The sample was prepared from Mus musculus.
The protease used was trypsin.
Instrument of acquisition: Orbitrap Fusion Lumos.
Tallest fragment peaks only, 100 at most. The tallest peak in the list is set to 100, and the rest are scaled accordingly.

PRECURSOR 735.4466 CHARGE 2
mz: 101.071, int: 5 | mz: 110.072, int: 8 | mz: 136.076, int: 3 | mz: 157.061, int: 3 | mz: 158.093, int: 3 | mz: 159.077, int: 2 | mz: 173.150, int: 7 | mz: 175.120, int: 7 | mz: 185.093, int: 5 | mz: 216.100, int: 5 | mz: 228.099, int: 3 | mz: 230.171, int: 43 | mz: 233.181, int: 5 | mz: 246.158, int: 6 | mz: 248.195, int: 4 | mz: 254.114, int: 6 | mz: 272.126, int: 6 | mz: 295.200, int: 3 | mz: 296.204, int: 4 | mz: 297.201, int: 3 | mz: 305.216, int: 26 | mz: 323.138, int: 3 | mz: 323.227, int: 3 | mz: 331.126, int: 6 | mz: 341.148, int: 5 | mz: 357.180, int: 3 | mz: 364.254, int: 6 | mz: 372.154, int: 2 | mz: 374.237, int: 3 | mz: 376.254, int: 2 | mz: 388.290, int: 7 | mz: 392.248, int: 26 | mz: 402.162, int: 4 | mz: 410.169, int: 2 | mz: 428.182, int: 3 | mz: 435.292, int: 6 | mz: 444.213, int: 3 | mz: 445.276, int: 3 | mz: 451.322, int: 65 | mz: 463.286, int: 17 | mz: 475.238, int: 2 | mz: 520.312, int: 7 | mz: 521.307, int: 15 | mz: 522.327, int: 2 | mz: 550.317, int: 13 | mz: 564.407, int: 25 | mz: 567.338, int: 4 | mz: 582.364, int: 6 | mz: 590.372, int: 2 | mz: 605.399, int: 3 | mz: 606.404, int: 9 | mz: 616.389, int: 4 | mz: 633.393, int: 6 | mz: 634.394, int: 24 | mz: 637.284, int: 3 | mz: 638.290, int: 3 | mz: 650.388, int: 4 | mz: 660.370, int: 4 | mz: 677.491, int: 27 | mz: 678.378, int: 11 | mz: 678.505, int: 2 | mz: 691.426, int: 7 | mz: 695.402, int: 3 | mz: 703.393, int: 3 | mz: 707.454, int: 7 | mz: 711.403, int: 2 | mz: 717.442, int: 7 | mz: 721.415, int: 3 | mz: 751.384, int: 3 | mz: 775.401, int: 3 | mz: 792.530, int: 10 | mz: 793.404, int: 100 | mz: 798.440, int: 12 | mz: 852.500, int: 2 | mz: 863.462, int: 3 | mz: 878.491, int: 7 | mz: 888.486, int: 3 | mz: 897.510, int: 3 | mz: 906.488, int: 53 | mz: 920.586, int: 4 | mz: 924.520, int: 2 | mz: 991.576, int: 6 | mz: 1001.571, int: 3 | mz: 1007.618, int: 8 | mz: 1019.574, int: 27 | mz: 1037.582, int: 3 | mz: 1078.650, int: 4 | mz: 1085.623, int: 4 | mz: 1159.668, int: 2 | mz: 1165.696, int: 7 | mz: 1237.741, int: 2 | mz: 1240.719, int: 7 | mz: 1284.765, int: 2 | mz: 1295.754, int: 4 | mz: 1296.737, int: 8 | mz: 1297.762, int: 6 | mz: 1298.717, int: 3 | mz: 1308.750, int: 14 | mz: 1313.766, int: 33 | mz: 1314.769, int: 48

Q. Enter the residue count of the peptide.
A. Residue count: 8.

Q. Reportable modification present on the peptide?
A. Yes. On the peptide: a TMTpro tag on the N-terminus and a TMTpro tag on K8.

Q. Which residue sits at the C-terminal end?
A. Residue: lysine (K).

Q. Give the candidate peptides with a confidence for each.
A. (+304.21)-SASQDLIK(+304.21)
Chance of being right: 99%

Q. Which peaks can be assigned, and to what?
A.
451.322  y1
564.407  y2
677.491  y3
920.586  y5
1007.618  y6
1078.650  y7
392.248  b1
463.286  b2
550.317  b3
678.378  b4
793.404  b5
906.488  b6
1019.574  b7
445.276  b2-H2O
660.370  b4-H2O
775.401  b5-H2O
888.486  b6-H2O
1001.571  b7-H2O
364.254  a1
435.292  a2
522.327  a3
878.491  a6
991.576  a7
159.077  int. AS
216.100  int. SQ
331.126  int. SQD
357.180  int. QDL
402.162  int. ASQD
444.213  int. SQDL
101.071  Imm-Q
305.216  cleaved tag

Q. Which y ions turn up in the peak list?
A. y1, y2, y3, y5, y6 and y7.